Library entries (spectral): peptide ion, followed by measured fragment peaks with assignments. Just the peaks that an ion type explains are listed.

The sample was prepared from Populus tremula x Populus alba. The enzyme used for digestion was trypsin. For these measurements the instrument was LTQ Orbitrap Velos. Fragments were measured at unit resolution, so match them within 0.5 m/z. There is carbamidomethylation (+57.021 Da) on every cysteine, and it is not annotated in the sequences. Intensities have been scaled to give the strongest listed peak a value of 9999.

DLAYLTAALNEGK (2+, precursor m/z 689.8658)
201.07 897 "a2"
229.09 1197 "b2"
300.27 3576 "b3"
333.26 2047 "y3"
447.29 7670 "y4"
463.30 3753 "b4"
560.34 4458 "y5"
576.30 6619 "b5"
631.37 5687 "y6"
677.59 7076 "b6"
680.69 9999 "precursor-H2O++"
702.45 4875 "y7"
748.59 1982 "b7"
803.48 9751 "y8"
804.65 3245 "y8 iso1"
819.60 4937 "b8"
916.70 4547 "y9"
932.56 5066 "b9"
933.61 2588 "b9 iso1"
1079.77 4270 "y10"
1080.76 2453 "y10 iso1"
1150.66 2119 "y11"
1175.69 1840 "b11"
1176.76 1003 "b11 iso1"
ID confidence: very strong, 99%